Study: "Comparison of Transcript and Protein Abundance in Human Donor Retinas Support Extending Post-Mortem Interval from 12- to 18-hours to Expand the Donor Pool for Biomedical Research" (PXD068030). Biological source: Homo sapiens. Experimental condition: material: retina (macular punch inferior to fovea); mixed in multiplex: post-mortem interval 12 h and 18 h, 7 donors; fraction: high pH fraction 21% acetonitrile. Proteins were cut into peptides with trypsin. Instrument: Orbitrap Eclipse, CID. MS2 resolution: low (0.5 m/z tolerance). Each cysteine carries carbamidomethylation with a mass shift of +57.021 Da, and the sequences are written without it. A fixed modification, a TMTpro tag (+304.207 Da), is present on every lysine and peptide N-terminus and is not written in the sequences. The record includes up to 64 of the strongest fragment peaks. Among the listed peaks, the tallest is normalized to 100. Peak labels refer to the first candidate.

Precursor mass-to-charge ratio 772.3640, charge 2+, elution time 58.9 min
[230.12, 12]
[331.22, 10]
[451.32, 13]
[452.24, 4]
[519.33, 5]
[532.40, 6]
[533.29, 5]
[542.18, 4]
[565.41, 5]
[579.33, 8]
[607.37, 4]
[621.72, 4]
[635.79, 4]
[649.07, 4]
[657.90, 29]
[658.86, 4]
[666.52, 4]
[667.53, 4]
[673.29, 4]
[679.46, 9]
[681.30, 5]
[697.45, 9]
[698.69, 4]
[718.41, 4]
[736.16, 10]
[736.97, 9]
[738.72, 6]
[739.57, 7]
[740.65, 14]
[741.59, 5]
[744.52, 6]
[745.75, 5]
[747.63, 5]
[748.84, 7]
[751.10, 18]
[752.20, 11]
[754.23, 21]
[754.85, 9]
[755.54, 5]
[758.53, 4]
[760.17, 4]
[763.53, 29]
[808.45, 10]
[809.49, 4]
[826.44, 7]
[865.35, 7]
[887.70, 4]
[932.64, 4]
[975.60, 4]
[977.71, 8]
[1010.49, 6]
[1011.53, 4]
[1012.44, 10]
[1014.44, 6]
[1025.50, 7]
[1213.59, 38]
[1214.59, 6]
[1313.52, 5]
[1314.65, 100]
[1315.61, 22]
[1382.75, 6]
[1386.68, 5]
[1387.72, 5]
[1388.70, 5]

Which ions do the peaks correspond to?
230.12	y2+ +PN
331.22	y3+ +T
519.33	y5+ +GM
736.16	y7+ +GC
865.35	y8+ +E
1012.44	y9+ +F
532.40	b3+ +GAV
679.46	b4+ +F
808.45	b5+ +E
1025.50	b7+ +GC
1213.59	b9+ +GM
1314.65	b10+ +T
763.53	precursor-H2O++
809.49	b5+ 13C
1214.59	b9+ 13C
1315.61	b10+ 13C

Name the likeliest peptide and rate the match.
GAVFEGCGMTPN, 99%

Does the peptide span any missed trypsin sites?
No missed sites.

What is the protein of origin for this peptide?
Serine--tRNA ligase, mitochondrial (SARS2, Q9NP81), residues 266 to 277.